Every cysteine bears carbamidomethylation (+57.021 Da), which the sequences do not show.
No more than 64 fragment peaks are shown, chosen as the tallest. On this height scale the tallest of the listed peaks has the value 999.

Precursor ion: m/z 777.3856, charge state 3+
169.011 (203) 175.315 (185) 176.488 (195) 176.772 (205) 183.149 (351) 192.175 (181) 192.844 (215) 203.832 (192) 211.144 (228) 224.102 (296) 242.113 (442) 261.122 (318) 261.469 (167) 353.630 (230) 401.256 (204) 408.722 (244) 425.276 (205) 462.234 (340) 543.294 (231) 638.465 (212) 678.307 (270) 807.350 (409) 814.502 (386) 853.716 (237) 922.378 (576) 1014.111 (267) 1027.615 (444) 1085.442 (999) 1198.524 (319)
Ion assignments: {"y3 +WEK": 462.234, "y5 +SE": 678.307, "y6 +E": 807.350, "y7 +D": 922.378, "y8 +Y": 1085.442, "y9 +L": 1198.524, "b3-H2O": 242.113, "int(PLLT)": 425.276}
Top hit: GTTVYPLLTSVLYDESEWEK
Certainty: 0.90
Other possibilities: nothing close
Modified residues: none
Formula: C107H160N22O36
Calculated monoisotopic mass: 2329.1366 Da
Intensity explained: 41%
Measured neutral mass: 2329.135 Da
Stretches of unproven order: G1-V11, S16-E17, W18-K20

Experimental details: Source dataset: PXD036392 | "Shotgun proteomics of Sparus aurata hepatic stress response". Sample origin: Sparus aurata. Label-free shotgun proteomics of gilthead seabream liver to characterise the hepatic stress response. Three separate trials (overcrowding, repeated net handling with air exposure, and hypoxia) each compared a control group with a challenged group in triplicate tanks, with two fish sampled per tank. Recorded for this sample: material: liver; trial: overcrowding; time: 54 days. Peptides were generated by digestion with trypsin. Data acquired on Q Exactive.